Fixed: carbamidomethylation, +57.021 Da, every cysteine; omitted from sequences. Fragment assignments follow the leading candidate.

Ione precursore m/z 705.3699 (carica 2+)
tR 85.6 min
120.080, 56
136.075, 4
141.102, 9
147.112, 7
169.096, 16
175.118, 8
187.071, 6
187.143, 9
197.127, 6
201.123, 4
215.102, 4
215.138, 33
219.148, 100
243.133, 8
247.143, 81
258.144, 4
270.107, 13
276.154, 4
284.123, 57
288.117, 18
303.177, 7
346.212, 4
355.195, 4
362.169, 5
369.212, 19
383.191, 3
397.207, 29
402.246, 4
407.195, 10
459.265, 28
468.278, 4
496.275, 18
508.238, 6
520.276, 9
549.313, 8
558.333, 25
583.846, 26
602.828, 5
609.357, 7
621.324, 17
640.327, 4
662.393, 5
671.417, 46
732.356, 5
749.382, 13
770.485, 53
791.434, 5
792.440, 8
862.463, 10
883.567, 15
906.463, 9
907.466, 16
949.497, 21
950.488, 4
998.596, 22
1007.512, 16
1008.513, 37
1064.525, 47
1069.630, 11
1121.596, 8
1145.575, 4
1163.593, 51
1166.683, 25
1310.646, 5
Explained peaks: 147.112 [y1+ +K]; 276.154 [y2+ +E]; 407.195 [y3+ +M]; 520.276 [y4+ +L]; 621.324 [y5+ +T]; 749.382 [y6+ +Q]; 862.463 [y7+ +L]; 949.497 [y8+ +S]; 1064.525 [y9+ +D]; 1163.593 [y10+ +V]; 247.143 [b2+ +VF]; 346.212 [b3+ +V]; 258.144 [y2-H2O+]; 732.356 [y6-NH3+]; 1145.575 [y10-H2O+]; 219.148 [a2+]; 362.169 [int. FVD]; 120.080 [immonium F]
Putative peptide: VFVDSLQTLMEK
Certainty: almost certain, 99%
Also possible: none close
Modifications: none; Theoretical neutral mass: 1408.7272 Da; Mass error: -1.4 ppm; Species: Marchantia polymorpha; Order not fixed by the main ion series: V1-F2

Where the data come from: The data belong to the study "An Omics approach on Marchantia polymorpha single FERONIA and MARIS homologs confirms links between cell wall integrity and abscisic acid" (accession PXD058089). Source organism: Marchantia polymorpha. Proteins were proteolysed with trypsin. Note that the data were acquired on Q Exactive Plus with HCD fragmentation.